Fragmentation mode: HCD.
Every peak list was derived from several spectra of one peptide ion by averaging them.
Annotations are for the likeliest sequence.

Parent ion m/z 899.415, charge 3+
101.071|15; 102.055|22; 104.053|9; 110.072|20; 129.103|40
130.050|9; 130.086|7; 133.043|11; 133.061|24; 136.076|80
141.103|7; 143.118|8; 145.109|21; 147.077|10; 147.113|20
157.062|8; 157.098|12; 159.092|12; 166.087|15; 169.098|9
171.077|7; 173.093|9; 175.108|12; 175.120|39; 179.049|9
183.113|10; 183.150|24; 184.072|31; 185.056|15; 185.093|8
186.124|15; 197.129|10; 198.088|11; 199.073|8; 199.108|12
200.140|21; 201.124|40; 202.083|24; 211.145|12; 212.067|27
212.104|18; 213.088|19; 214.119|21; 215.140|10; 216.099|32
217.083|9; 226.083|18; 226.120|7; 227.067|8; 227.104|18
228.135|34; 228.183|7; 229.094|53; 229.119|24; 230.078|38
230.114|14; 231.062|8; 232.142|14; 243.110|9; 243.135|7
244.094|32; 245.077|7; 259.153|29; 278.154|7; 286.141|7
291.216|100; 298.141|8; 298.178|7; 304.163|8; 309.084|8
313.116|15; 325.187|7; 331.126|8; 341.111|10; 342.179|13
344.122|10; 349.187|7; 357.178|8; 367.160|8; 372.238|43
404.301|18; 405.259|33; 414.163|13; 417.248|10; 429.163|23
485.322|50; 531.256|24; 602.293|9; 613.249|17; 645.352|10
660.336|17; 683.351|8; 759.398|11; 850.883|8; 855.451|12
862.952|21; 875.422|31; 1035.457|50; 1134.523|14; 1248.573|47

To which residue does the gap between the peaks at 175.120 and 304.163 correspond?
Here the gap is 129.043, a match for glutamate (E) with its residue mass of 129.043.

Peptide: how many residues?
The peptide is 21 residues long.

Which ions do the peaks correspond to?
175.12 = y1 | 304.16 = y2 | 417.25 = y3 | 660.34 = y5 | 875.42 = y7 | 1035.46 = y8 | 1134.52 = y9 | 1248.57 = y10 | 259.15 = b1 | 372.24 = b2 | 485.32 = b3 | 645.35 = b4 | 759.40 = b5 | 101.07 = immonium Q | 102.06 = immonium E | 133.04 = immonium C(cam) | 145.11 = tag ion

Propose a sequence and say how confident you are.
1. [iTRAQ4plex]-NIIC[Carbamidomethyl]NSC[Carbamidomethyl]NNTINVC[Carbamidomethyl]SQNEIER (99%)

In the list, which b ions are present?
b1, b2, b3, b4 and b5.

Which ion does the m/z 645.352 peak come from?
Peak m/z 645.352 -> b4: the first 4 residues (NIIC), charge 1+.

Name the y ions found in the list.
y1, y2, y3, y5, y7, y8, y9 and y10.